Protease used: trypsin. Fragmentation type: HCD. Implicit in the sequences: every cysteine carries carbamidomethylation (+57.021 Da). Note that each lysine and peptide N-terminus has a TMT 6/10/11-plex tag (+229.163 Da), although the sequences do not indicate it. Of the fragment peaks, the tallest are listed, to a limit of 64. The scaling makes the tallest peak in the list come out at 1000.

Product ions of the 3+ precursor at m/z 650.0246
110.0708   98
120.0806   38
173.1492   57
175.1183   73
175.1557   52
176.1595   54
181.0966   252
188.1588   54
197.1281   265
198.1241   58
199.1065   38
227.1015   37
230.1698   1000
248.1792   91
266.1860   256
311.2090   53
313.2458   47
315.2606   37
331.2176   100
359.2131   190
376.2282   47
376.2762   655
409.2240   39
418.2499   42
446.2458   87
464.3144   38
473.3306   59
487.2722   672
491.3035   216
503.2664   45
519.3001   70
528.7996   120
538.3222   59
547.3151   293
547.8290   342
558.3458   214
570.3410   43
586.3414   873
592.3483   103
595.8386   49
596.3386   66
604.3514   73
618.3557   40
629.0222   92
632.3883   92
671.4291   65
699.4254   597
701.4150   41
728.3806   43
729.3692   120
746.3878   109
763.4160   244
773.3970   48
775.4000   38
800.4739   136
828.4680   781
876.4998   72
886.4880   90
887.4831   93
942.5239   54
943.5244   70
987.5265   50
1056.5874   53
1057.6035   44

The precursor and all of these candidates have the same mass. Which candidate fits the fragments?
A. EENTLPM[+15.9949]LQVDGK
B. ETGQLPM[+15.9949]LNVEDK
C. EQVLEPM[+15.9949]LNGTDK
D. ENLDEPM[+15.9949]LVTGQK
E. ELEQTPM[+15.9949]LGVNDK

Candidate C, EQVLEPM[+15.9949]LNGTDK. Counting the matched b and y ions gives 2 for A, 3 for B, 10 for C, 3 for D and 3 for E.

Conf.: strong
Fragment assignments: {"230.1698": "whole tag", "586.3414": "b3", "828.4680": "b5", "487.2722": "b2", "376.2762": "y1", "699.4254": "b4", "763.4160": "y5", "491.3035": "y2", "558.3458": "a3", "359.2131": "b1", "800.4739": "a5", "746.3878": "y5-NH3", "592.3483": "y3", "331.2176": "a1", "876.4998": "y6", "671.4291": "a4", "1056.5874": "y8-CH4SO", "503.2664": "y7-H2O++", "199.1065": "internal-EP-CO", "227.1015": "internal-EP"}